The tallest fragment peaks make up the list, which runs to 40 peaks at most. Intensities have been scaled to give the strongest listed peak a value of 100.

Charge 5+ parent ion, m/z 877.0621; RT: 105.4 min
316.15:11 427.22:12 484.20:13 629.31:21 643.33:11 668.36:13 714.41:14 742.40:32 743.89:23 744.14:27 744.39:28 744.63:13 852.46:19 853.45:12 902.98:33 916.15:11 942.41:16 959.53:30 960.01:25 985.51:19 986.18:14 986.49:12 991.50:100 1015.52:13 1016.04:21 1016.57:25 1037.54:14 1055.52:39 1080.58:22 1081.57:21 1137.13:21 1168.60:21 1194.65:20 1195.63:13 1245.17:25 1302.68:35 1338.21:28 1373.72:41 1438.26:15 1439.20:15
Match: VTDLAELPSEILGAPEAADTDLEILTFETKNPTELAERLR [good, 90%]
Mods: none
Mass error: +3.5 ppm
Share of listed intensity explained: 63%
Backbone bonds with an ion: 18 of 39
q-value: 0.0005
Protein match: HECT domain E3 ubiquitin protein ligase 4 (Hectd4, E9Q2E4)
Taxon: Mus musculus
Neutral mass: 4380.274 Da
Residues the ladder does not order: V1-D3, L4-E6, P8-E10, L12-A14, E23-I24, F27-E28, T29-R40
Explained peaks:
316.15 11 b3
427.22 12 internal ELPS
484.20 13 none
629.31 21 b6
643.33 11 none
668.36 13 none
714.41 14 y12²⁺
742.40 32 b7
743.89 23 none
744.14 27 none
744.39 28 none
744.63 13 none
852.46 19 y14²⁺
853.45 12 none
902.98 33 y15²⁺
916.15 11 y24³⁺
942.41 16 none
959.53 30 y16²⁺
960.01 25 none
985.51 19 none
986.18 14 none
986.49 12 none
991.50 100 y26³⁺
1015.52 13 none
1016.04 21 none
1016.57 25 none
1037.54 14 b10-H2O
1055.52 39 b10
1080.58 22 y18²⁺
1081.57 21 none
1137.13 21 y19²⁺
1168.60 21 b11
1194.65 20 y20²⁺
1195.63 13 none
1245.17 25 y21²⁺
1302.68 35 y22²⁺
1338.21 28 y23²⁺
1373.72 41 y24²⁺
1438.26 15 y25²⁺
1439.20 15 none

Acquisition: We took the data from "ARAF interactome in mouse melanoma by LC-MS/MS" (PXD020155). Species sampled: Mus musculus. Recorded for this sample: strain: NRAS-mutated mouse melanoma cells; material: cultured melanoma cells; medium: HAM F-12 with 10% fetal bovine serum; extract: anti-ARAF immunoprecipitation, on-bead tryptic digest. Protease: trypsin. For these measurements the instrument was Q Exactive HF-X and fragmentation was done by HCD.